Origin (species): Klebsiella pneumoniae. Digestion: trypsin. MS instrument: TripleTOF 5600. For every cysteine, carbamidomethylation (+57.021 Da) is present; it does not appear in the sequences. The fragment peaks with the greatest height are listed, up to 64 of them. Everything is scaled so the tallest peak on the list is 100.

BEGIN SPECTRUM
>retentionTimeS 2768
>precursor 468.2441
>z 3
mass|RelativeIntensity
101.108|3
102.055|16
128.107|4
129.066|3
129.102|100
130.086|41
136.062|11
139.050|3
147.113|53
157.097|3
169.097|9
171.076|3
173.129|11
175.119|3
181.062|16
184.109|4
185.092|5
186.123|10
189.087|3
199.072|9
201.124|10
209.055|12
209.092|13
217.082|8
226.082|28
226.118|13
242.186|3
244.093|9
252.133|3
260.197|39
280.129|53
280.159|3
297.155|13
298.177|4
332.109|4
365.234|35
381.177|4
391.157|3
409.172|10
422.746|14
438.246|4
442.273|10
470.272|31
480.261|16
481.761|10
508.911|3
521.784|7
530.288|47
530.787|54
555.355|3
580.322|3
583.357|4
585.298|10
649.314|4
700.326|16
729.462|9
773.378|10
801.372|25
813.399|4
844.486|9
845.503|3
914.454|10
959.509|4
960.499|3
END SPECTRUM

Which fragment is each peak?
101.108: Imm-K, 102.055: a1, 129.102: y1-H2O, 130.086: y1-NH3, 147.113: y1, 226.082: b2-H2O, 242.186: y2-H2O, 244.093: b2, 260.197: y2, 332.109: int. TDD, 365.234: y6^2, 422.746: y7^2, 470.272: int. LRAE, 480.261: y8^2, 521.784: y9-H2O^2, 530.787: y9^2, 580.322: y10^2, 729.462: y6, 844.486: y7, 959.509: y8

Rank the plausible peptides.
ENVTDDLRAELK
Certainty: firm, 99%
Also possible: none in contention

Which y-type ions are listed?
y1, y2, y6, y7, y8, y9 and y10.

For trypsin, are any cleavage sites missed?
1; cleavage was missed after R8.

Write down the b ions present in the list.
b2.

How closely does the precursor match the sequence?
Expected m/z 468.2439; deviation +0.4 ppm.